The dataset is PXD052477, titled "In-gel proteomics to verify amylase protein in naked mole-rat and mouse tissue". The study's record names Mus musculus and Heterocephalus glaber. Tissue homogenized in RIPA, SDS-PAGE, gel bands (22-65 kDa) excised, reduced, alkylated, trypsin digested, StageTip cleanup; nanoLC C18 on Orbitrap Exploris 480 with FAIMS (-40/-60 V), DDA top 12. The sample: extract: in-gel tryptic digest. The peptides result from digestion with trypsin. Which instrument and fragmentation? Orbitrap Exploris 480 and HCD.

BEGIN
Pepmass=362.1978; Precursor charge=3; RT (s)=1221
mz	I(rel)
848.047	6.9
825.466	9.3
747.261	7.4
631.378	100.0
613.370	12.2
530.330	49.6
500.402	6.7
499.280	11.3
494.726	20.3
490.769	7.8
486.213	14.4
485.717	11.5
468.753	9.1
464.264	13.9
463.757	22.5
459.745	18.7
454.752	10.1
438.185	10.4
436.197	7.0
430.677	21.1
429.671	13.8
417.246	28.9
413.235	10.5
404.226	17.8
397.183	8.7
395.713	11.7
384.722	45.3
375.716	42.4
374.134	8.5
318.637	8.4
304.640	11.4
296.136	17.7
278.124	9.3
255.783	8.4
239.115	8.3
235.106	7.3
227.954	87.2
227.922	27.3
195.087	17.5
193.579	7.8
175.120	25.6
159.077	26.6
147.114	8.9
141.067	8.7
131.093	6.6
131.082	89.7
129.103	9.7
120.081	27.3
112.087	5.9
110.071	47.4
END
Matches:
#1 SATGHTLLER (prob. 0.99)
Precursor mass error: +4.0 ppm; Intensity explained: 62%; Protein match: Malonate--CoA ligase ACSF3, mitochondrial (Acsf3, Q3URE1); Position in protein: 345-354; Taxon: Mus musculus; Residues whose order the peaks leave open: L8-E9
Peak assignments: 631.378 -> y(5), 131.082 -> a(2), 530.330 -> y(4), 110.071 -> immonium H, 384.722 -> y(6)^2, 375.716 -> y(6)-H2O^2, 417.246 -> y(3), 159.077 -> b(2), 175.120 -> y(1), 463.757 -> y(8)^2, 404.226 -> y(7)-H2O^2, 296.136 -> TGH internal, 195.087 -> GH internal, 613.370 -> y(5)-H2O, 499.280 -> y(9)^2, 413.235 -> y(7)^2, 454.752 -> y(8)-H2O^2, 278.124 -> TGH-H2O internal, 825.466 -> y(7), 141.067 -> b(2)-H2O, 397.183 -> TGHT internal, 239.115 -> HT internal, 436.197 -> b(5)-H2O, 112.087 -> immonium R-NH3